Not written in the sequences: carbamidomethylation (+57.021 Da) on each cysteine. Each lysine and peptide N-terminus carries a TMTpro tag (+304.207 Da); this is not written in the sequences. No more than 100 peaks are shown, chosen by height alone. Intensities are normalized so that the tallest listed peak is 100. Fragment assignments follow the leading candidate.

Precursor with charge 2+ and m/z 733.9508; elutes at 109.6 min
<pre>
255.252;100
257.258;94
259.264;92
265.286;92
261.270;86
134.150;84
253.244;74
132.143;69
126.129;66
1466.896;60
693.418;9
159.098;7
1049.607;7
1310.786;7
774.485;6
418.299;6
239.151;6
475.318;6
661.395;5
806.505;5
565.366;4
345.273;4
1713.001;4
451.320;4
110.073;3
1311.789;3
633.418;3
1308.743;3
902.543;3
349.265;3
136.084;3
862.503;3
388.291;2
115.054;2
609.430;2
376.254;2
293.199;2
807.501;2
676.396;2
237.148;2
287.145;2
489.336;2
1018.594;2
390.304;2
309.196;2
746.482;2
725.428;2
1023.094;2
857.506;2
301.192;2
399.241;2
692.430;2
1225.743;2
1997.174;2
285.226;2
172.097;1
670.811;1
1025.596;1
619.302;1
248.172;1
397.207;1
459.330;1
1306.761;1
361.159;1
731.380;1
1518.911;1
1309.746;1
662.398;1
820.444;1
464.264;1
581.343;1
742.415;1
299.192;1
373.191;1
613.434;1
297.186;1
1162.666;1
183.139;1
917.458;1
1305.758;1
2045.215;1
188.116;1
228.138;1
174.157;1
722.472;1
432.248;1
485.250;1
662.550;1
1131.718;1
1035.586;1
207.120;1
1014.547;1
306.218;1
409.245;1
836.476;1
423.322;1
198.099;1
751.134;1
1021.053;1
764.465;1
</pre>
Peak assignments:
- y1+, 451.320
- y2+, 565.366
- y3+, 693.418
- y4+, 806.505
- y6+, 1049.607
- b1+, 418.299
- b2+, 475.318
- b3+, 661.395
- b4+, 774.485
- b5+, 902.543
- y3-NH3+, 676.396
- a1+, 390.304
- prec+, 1466.896
- reporter, 126.129
- reporter, 132.143
- reporter, 134.150
- b3+ iso1, 662.398
- y4+ iso1, 807.501
Top candidate: LGWIQNK (0.80); or another sequence or form (0.20)
Precursor neutral mass: 1465.887 Da

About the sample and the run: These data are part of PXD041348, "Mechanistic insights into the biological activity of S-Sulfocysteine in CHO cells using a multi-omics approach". Origin (species): Cricetulus griseus. Sample details: run type: fraction series; strain: CHO-K1 GS; material: cells; extract: tryptic peptides, high pH reversed-phase fraction; fraction: fraction 4. Protease for the digest: trypsin. The measurements were made on timsTOF Pro.